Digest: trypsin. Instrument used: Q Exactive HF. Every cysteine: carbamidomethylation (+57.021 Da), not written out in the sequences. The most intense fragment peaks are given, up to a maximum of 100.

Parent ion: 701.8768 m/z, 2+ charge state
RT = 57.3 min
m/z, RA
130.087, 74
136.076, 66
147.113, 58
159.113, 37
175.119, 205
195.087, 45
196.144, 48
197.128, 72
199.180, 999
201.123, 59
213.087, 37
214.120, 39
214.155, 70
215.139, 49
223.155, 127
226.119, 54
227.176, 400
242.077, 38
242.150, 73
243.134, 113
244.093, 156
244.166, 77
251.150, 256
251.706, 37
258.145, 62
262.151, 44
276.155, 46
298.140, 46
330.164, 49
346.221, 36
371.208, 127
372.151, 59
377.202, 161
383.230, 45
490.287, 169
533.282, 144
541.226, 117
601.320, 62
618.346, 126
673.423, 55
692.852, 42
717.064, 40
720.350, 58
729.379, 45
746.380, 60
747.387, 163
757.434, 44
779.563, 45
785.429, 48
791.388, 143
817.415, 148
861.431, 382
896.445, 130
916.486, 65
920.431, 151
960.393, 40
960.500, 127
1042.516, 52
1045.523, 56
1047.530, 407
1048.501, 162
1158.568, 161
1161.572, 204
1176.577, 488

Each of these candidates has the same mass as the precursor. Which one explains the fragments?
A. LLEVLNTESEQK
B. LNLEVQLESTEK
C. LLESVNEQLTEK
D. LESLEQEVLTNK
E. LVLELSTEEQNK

Option C: LLESVNEQLTEK. Totals of matched b and y ions: 4 for A, 3 for B, 11 for C, 4 for D and 1 for E.

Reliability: 0.99
Marked peaks: a2 (199.180), y10 (1176.577), y9 (1047.530), b2 (227.176), y7 (861.431), y4 (490.287), y6 (747.387), y10-18 (1158.568), y3 (377.202), internal NE (244.093), y8 (960.500), y5 (618.346), internal LE (243.134), y1-17 (130.087), internal QL (242.150), internal LT-18 (197.128), internal QL-28 (214.155), y2-18 (258.145), y5-17 (601.320), internal NEQ (372.151), y1 (147.113), internal LES (330.164), internal LT (215.139), y2 (276.155), y6-18 (729.379), internal VN (214.120)